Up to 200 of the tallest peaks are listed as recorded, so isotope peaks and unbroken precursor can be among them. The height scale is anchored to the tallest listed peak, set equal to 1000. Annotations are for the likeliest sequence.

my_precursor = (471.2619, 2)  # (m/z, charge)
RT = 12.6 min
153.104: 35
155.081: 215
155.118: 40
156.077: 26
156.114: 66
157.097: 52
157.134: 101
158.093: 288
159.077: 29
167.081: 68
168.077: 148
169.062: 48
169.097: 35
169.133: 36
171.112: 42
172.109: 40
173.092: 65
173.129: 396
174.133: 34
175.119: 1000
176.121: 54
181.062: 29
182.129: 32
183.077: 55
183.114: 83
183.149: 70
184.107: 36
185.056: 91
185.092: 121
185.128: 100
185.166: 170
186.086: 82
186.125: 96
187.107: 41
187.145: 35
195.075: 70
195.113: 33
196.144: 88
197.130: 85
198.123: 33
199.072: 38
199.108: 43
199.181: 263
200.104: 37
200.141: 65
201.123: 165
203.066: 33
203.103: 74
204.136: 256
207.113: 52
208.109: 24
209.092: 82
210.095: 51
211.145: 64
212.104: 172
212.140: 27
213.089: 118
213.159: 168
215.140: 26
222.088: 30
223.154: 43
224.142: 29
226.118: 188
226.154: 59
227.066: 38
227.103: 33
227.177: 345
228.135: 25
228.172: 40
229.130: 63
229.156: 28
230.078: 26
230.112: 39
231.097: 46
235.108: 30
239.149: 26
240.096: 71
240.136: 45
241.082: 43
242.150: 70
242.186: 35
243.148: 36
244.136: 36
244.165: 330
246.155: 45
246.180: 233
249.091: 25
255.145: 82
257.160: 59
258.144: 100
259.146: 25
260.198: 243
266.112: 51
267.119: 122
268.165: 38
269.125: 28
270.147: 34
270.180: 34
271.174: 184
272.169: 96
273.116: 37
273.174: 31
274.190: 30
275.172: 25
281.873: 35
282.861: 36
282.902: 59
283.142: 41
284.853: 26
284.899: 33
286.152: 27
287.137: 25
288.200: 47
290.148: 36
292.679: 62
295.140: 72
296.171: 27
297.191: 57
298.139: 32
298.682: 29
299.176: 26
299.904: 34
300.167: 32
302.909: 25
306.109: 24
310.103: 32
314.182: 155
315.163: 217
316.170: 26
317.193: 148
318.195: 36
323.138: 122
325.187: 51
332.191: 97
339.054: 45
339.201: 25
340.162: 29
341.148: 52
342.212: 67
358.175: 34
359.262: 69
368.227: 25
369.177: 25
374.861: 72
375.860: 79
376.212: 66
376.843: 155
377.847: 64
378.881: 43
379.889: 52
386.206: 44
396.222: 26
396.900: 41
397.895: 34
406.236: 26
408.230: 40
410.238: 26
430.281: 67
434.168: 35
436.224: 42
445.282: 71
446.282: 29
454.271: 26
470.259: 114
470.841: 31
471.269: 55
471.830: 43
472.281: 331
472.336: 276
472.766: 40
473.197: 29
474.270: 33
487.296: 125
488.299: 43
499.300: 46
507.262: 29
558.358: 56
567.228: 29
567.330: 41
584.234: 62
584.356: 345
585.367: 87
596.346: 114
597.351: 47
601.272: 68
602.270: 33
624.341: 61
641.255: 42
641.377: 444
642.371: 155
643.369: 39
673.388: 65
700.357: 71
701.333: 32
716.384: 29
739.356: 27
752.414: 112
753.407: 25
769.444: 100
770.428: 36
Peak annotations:
175.119  y1
246.155  y2
317.193  y3
430.281  y4
487.296  y5
584.356  y6
292.679  y6 2+
641.377  y7
769.444  y8
173.092  b2
358.175  b4
158.093  y1-NH3
229.130  y2-NH3
300.167  y3-NH3
567.330  y6-NH3
624.341  y7-NH3
752.414  y8-NH3
155.081  b2-H2O
283.142  b3-H2O
340.162  b4-H2O
341.148  b4-NH3
212.104  int GPG
242.150  int GLA
268.165  int PGL
269.125  int TQG-H2O
287.137  int TQG
325.187  int GPGL
339.201  int PGLA
410.238  int PGLAA
176.121  y1 iso1
318.195  y3 iso1
488.299  y5 iso1
Putative peptide: ATQGPGLAAR (confidence 99%)
PTMs: none
Formula: C39H68N14O13
Calculated mass: 940.5090 Da
Precursor error: +0.2 ppm
Matched intensity: 25%
Backbone bonds with an ion: 8 of 9
Taxon: Homo sapiens
Residues the ladder does not order: A1-T2

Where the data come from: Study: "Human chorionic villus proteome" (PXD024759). Organism of origin: Homo sapiens. Sample conditions: material: chorionic villus. The sample was digested using trypsin. Acquisition was done on Q Exactive.